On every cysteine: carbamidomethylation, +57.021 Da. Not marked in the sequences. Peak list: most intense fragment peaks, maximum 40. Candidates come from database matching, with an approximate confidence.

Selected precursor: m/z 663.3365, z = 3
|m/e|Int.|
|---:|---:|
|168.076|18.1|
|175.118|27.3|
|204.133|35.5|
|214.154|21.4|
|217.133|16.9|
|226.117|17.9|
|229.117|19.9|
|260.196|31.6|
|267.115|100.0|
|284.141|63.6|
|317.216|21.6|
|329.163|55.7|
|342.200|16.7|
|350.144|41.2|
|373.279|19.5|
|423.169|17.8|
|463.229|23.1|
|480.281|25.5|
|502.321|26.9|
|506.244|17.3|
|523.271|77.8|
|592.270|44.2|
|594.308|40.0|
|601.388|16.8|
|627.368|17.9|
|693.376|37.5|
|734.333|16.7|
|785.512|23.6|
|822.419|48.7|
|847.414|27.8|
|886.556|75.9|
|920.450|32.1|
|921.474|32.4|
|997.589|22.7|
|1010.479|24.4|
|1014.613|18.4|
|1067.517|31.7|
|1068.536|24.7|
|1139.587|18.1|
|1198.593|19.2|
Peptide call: SKIEPYMAFVEVAPHNR [secure]
PTMs: none
Chemical formula: C90H138N24O25S
Calculated monoisotopic mass: 1986.9986 Da
Precursor error: -5.5 ppm
Matched intensity: 26%
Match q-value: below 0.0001
Protein match: N-acetyltransferase (Fjoh_3669, A5FDN4)
Order not shown by the fragments: S1-M7, P14-N16
Peak assignments: 175.12 y1, 506.24 y4-NH3, 523.27 y4, 594.31 y5, 693.38 y6, 822.42 y7, 920.45 b8, 1067.52 b9, 1139.59 y10

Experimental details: The sample analysed here came from Flavobacterium johnsoniae UW101. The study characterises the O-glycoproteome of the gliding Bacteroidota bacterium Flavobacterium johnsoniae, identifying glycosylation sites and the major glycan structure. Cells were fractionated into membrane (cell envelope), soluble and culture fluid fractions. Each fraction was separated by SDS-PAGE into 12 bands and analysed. Experimental condition: strain: UW101; material: soluble fraction; extract: SDS-PAGE gel bands, trypsin digest. The digesting enzyme was trypsin. The mass spectrometer was Orbitrap Fusion Lumos.